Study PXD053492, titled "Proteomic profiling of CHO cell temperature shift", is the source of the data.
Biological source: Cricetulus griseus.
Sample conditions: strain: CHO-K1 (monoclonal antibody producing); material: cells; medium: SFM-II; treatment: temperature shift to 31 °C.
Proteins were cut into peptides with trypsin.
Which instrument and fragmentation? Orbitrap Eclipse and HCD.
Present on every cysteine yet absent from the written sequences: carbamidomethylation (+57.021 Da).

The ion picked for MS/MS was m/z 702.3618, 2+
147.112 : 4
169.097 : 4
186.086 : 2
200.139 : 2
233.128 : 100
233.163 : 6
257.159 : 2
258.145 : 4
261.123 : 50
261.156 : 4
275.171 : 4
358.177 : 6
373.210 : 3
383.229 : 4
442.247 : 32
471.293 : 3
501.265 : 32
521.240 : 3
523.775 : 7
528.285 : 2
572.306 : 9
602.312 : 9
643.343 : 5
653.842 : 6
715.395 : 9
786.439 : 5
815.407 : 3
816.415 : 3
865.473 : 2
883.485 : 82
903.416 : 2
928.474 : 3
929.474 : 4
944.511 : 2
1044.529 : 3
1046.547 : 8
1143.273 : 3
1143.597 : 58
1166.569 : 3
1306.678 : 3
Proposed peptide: PYPYPALTPEQK (confidence 0.99)
Modifications: none
Calculated mass: 1402.7133 Da
Precursor mass error: -3.0 ppm
Matched intensity: 90%
Organism: Cricetulus griseus
Observed mass: 1402.709 Da
Residues the ladder does not order: P9-E10
Fragment ions: y1 147.112, int(PA) 169.097, a2 233.128, y2-H2O 257.159, y2-NH3 258.145, b2 261.123, y2 275.171, b3 358.177, int(PALT) 383.229, y8^2 442.247, y4 501.265, b4 521.240, y9^2 523.775, y10^2 572.306, y5 602.312, int(PYPALT) 643.343, y11^2 653.842, y6 715.395, y7 786.439, y8-H2O 865.473, y8 883.485, y9 1046.547, y10 1143.597, y11 1306.678